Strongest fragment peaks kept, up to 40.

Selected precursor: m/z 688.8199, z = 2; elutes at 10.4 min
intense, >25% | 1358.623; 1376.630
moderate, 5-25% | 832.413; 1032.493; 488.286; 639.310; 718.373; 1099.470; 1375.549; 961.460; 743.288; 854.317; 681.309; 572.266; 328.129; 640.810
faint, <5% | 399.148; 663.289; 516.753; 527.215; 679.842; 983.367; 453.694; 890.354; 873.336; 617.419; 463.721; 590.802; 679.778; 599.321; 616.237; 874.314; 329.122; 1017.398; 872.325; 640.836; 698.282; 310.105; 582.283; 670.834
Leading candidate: QSEAENTEQVNK
Confidence in the match: 99%
Modified residues: none; Precursor mass error: +2.7 ppm; Explained intensity: 48%; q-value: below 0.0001; Taxon: Homo sapiens; Measured neutral mass: 1375.625 Da; Order not shown by the fragments: Q1-E3, T7-E8, V10-K12
Assignments:
399.148 → b4-NH3
488.286 → y4
516.753 → y9 2+
527.215 → b5-H2O
572.266 → y10-H2O 2+
599.321 → y5-H2O
718.373 → y6
743.288 → b7-NH3
832.413 → y7
872.325 → b8-NH3
961.460 → y8
1017.398 → b9
1032.493 → y9
1099.470 → b10-NH3
1376.630 → precursor

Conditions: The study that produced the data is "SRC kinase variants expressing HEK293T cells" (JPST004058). Sample organism: Homo sapiens. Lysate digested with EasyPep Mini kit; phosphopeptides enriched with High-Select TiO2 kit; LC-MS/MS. Cleaved with trypsin.